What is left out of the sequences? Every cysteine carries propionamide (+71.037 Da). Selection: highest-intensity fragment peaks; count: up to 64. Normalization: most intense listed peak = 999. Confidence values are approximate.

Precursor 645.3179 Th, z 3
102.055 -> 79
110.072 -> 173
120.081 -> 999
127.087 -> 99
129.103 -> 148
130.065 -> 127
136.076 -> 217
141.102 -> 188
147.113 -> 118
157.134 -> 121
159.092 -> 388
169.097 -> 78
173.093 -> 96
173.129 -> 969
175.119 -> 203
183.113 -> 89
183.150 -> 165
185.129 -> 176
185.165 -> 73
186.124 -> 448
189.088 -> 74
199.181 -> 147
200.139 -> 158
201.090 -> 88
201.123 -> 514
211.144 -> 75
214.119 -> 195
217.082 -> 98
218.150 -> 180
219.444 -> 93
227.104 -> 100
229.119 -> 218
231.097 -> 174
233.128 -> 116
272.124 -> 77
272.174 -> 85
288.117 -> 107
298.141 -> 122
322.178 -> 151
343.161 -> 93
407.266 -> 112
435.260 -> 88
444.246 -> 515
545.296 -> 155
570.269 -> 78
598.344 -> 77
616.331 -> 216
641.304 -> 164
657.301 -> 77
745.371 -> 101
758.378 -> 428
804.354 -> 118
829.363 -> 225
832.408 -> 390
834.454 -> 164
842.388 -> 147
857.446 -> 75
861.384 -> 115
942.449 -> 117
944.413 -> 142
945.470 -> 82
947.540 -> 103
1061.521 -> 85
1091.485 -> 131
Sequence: IAAEAGVDDFLSEATPEAK
How sure: 0.99
PTMs: none
Chemical formula: C84H132N20O32
Calculated mass: 1932.9317 Da
Precursor mass error: +0.1 ppm
Intensity explained: 38%
Backbone bonds with an ion: 9 of 18
Observed mass: 1932.932 Da
Specificity: one end was not made by the enzyme
Stretches of unproven order: I1-A2, A3-D9, F10-L11, P16-E17
Peak labels:
| m/z | ion |
|---|---|
| 147.113 | y1 |
| 218.150 | y2 |
| 444.246 | y4 |
| 545.296 | y5 |
| 616.331 | y6 |
| 745.371 | y7 |
| 832.408 | y8 |
| 185.129 | b2 |
| 842.388 | b9 |
| 129.103 | y1-H2O |
| 200.139 | y2-H2O |
| 201.123 | y2-NH3 |
| 157.134 | a2 |
| 272.124 | internal AAE |
| 288.117 | internal SEA |
| 298.141 | internal PEA |
| 343.161 | internal AAEA |
| 102.055 | immonium E |
| 120.081 | immonium F |

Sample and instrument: Peptides were generated by digestion with trypsin. The measurements were made on Q Exactive.